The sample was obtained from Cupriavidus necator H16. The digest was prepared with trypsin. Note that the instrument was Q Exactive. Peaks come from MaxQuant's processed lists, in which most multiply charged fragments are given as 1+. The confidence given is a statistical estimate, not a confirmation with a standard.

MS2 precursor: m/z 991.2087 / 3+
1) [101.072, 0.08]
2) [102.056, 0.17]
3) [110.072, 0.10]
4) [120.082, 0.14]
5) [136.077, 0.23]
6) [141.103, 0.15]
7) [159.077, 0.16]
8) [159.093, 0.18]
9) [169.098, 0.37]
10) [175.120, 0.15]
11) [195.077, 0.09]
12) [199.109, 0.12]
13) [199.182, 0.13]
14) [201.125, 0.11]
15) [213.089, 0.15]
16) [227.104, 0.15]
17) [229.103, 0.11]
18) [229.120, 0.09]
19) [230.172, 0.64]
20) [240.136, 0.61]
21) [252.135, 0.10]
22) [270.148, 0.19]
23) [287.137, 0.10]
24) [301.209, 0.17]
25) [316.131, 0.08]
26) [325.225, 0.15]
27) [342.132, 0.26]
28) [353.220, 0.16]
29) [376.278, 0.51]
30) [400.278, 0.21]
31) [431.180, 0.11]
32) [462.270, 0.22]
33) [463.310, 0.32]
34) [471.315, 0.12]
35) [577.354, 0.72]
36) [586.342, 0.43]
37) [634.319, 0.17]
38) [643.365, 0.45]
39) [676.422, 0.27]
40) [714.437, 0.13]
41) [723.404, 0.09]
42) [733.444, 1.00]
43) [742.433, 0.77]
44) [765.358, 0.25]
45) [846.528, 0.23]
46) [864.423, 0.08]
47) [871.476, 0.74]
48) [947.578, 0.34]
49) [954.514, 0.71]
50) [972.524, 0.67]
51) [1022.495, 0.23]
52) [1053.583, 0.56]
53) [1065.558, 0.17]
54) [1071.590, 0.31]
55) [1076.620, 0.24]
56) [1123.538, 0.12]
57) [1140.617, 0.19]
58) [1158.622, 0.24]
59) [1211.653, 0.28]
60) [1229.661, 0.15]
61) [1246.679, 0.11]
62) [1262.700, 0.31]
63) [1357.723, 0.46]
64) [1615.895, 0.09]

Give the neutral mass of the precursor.
2970.604 Da, the result of (m/z minus 1.00728) times 3.

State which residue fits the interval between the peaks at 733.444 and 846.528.
The difference is 113.084, which corresponds to leucine or isoleucine (L/I), residue mass 113.084.

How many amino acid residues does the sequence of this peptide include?
A total of 25 residues.

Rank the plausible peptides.
[TMT6plex]-AVADGVETVSAQPAAIWETLGVNSK[TMT6plex]
Confidence: secure

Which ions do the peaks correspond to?
ion	m/z
y5	733.44
b6	742.43
b7	871.48
y3	577.35
b8-H2O	954.51
b8	972.52
whole tag	230.17
PAA internal	240.14
b9-H2O	1053.58
y1	376.28
b12	1357.72
b5	643.37
b4	586.34
PA internal	169.10
y7	947.58
y2	463.31
b9	1071.59
y9	1262.70
b11-H2O	1211.65
y4	676.42
y8	1076.62
b10	1158.62
y6	846.53
b2	400.28
b10-H2O	1140.62
immonium W	159.09
immonium E	102.06
b1	301.21
SA internal	159.08
PAAI internal	353.22
PA-CO internal	141.10
b11	1229.66
a6	714.44
b3	471.32
TV internal	201.13
SAQ internal	287.14
VE internal	229.12
immonium Q	101.07
WE internal	316.13

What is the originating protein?
Bifunctional protein GlmU (glmU, Q0KF07), residues 201 to 225.

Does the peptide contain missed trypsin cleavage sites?
Zero.